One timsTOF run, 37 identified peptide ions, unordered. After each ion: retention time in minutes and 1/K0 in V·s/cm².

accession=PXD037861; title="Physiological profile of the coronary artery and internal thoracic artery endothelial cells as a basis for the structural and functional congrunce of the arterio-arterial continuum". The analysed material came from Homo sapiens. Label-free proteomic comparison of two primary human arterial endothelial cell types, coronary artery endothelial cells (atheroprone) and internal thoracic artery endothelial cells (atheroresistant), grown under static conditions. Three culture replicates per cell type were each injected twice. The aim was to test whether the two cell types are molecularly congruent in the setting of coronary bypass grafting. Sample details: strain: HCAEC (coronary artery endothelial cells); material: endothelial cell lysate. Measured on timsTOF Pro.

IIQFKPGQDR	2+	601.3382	13.0	0.939
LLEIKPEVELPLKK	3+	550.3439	26.2	0.877
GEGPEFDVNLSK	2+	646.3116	21.1	0.952
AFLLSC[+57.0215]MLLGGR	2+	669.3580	39.6	0.984
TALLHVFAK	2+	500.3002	20.2	0.873
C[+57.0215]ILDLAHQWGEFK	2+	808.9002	32.9	1.109
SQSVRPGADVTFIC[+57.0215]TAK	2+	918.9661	19.4	1.115
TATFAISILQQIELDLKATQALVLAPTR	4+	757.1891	47.4	0.995
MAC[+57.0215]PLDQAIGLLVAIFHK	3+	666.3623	47.4	0.959
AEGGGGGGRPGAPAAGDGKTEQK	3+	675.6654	6.3	0.972
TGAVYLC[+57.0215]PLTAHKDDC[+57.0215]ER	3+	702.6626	17.5	0.928
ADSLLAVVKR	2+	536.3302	19.3	0.923
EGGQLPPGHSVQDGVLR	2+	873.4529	15.7	1.118
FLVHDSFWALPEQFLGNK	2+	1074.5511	41.2	1.245
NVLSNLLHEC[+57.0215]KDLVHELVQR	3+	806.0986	38.8	1.059
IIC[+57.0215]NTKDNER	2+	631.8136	6.4	0.958
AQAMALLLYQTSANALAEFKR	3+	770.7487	42.8	1.043
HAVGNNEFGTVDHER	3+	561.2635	9.9	0.882
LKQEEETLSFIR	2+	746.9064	21.3	1.049
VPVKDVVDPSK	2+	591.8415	11.4	0.940
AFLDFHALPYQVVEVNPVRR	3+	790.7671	35.3	1.027
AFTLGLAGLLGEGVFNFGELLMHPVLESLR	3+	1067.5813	47.7	1.264
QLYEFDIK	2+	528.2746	24.0	0.893
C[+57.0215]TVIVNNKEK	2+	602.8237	7.4	0.955
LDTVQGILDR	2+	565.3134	23.2	0.883
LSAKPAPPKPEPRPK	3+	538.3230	7.6	0.940
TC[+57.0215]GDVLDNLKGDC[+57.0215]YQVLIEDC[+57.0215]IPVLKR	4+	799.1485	38.1	1.022
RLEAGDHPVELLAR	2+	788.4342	17.3	1.066
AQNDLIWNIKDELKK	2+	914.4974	26.7	1.167
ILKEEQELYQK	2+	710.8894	13.4	1.032
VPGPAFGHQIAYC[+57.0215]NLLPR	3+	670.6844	29.6	0.901
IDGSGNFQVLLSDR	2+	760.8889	28.2	1.043
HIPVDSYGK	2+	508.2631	9.6	0.891
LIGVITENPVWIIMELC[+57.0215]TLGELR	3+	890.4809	47.5	1.109
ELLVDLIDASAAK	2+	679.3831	36.2	1.015
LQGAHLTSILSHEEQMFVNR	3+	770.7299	30.7	0.938
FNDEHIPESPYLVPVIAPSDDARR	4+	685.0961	29.3	0.971